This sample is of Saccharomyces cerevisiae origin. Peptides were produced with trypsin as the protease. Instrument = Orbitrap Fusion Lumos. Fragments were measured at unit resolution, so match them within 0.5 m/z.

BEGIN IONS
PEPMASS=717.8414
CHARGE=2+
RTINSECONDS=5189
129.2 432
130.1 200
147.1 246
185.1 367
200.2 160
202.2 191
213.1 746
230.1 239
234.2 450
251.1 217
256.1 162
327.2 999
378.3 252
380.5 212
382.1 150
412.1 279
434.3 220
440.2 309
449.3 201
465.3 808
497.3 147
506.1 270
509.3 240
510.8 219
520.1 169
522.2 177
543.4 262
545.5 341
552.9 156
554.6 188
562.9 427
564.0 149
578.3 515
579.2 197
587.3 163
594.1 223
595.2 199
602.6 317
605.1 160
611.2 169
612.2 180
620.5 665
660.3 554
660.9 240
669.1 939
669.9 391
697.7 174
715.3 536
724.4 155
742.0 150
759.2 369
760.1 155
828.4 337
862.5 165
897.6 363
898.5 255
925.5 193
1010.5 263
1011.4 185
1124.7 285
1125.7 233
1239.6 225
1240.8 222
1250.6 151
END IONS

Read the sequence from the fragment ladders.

For the precursor at m/z 717.8414 in charge state 2+, the neutral mass is 1433.668 Da.

y ladder, read from the C-terminal end, beginning with water plus a proton (19.018):
y1 147.1: +128.1 = K/Q
y2 234.2: +87.1 = S
y4 378.3: +144.1 = maybe G + S; order not shown
y5 465.3: +87.0 = S
y6 578.3: +113.0 = L/I
y7 715.3: +137.0 = H
y8 828.4: +113.1 = L/I
The last y ion falls 606.3 short of MH+, which corresponds to a gap of unknown composition

b series read N-terminus first; origin at a proton (1.007):
b2 213.1: +212.1 = maybe D + P, or L/I + V; order not shown
b3 327.2: +114.1 = N
b4 440.2: +113.0 = L/I

Across the two ladders, b 440.2 to the complement of y 828.4: 167.1 = a gap of unknown composition

These steps get as far as [gap 212.1]NL[gap 167.1]LHLS[gap 144.1]S(K/Q), leaving the gaps open. Any L could be I.

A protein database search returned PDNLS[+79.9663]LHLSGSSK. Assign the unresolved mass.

- PD: calculated 212.080, observed 212.1
- S[+79.9663]: calculated 166.998, observed 167.1
- GS: calculated 144.053, observed 144.1
Its calculated mass is 1433.655 Da, and the precursor gives 1433.668.

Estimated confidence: 99%
Annotation: [(129.2, "y1-H2O"), (147.1, "y1"), (185.1, "a2"), (213.1, "b2"), (234.2, "y2"), (327.2, "b3"), (378.3, "y4"), (440.2, "b4"), (449.3, "y9-H3PO4 2+"), (465.3, "y5"), (509.3, "b5-H3PO4"), (562.9, "y11-H3PO4 2+"), (578.3, "y6"), (579.2, "y6 iso1"), (620.5, "y12-H3PO4 2+"), (669.1, "parent-H3PO4 2+"), (715.3, "y7"), (828.4, "y8"), (897.6, "y9-H3PO4"), (898.5, "y9-H3PO4 iso1"), (1010.5, "y10-H3PO4"), (1011.4, "y10-H3PO4 iso1"), (1124.7, "y11-H3PO4"), (1125.7, "y11-H3PO4 iso1"), (1239.6, "y12-H3PO4"), (1240.8, "y12-H3PO4 iso1")]